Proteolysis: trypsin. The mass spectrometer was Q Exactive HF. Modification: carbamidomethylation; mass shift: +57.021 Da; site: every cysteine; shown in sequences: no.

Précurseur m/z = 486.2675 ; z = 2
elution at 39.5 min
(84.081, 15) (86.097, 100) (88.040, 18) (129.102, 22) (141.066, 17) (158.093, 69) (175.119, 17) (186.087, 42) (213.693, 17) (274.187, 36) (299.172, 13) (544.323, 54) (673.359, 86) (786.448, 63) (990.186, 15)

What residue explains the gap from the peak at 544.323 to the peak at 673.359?
The interval measures 129.036 and matches glutamate (E), residue mass 129.043.

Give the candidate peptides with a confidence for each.
NALEAQIGR
Confidence in the match: confident, 99%

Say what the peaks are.
* 86.097 = immonium L/I
* 673.359 = y6
* 158.093 = a2
* 786.448 = y7
* 544.323 = y5
* 186.087 = b2
* 175.119 = y1
* 299.172 = b3

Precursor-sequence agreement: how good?
Against the calculated m/z of 486.2671, the error is +0.9 ppm.

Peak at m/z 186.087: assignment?
You are looking at b2 at m/z 186.087, which corresponds to the first 2 residues (NA), charge 1+.